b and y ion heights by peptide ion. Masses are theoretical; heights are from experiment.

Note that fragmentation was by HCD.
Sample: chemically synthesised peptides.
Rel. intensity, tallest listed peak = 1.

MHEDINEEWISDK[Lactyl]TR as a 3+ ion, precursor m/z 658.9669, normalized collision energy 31
  678.342 (I=1.00) (y5)
  791.426 (I=0.38) (y6)
  998.388 (I=0.36) (b8)
  175.119 (I=0.24) (y1)
  476.283 (I=0.17) (y3)
  591.310 (I=0.16) (y4)
  869.346 (I=0.15) (b7)
  977.505 (I=0.13) (y7)
  1184.468 (I=0.13) (b9)
  626.260 (I=0.12) (b5)
  513.176 (I=0.09) (b4)
  740.303 (I=0.09) (b6)
  276.167 (I=0.08) (y2)
  269.107 (I=0.07) (b2)
  398.149 (I=0.04) (b3)
  435.177 (I=0.03) (b7^2)
  396.217 (I=0.03) (y6^2)
  339.674 (I=0.03) (y5^2)
  1106.548 (I=0.02) (y8)
  649.280 (I=0.02) (b10^2)
  900.891 (I=0.01) (b14^2)
  238.645 (I=0.01) (y3^2)
  1499.611 (I=0.01) (b12)
  296.158 (I=0.01) (y4^2)
  1297.552 (I=0.01) (b10)

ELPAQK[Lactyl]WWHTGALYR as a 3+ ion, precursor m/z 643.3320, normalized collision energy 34
  680.373 (I=1.00) (y6)
  817.432 (I=0.97) (y7)
  1003.511 (I=0.81) (y8)
  175.119 (I=0.58) (y1)
  579.325 (I=0.57) (y5)
  1189.590 (I=0.53) (y9)
  794.905 (I=0.37) (y12^2)
  695.357 (I=0.31) (y10^2)
  843.431 (I=0.29) (y13^2)
  795.907 (I=0.26) (b13^2)
  243.134 (I=0.26) (b2)
  1389.706 (I=0.18) (y10)
  759.386 (I=0.14) (y11^2)
  409.219 (I=0.14) (y7^2)
  675.336 (I=0.13) (b10^2)
  338.182 (I=0.12) (y2)
  595.299 (I=0.12) (y9^2)
  451.266 (I=0.10) (y3)
  522.303 (I=0.07) (y4)
  502.259 (I=0.04) (y8^2)
  411.224 (I=0.04) (b4)
  1349.664 (I=0.03) (b10)

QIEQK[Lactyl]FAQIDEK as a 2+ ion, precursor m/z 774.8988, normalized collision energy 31
  850.430 (I=1.00) (y7)
  391.182 (I=0.59) (y3)
  147.113 (I=0.58) (y1)
  703.362 (I=0.56) (y6)
  504.266 (I=0.52) (y4)
  1050.547 (I=0.51) (y8)
  1307.648 (I=0.35) (y10)
  242.150 (I=0.33) (b2)
  276.155 (I=0.32) (y2)
  632.325 (I=0.29) (y5)
  371.193 (I=0.21) (b3)
  499.251 (I=0.19) (b4)
  1178.605 (I=0.05) (y9)
  525.777 (I=0.03) (y8^2)
  699.367 (I=0.01) (b5)
  1402.685 (I=0.01) (b11)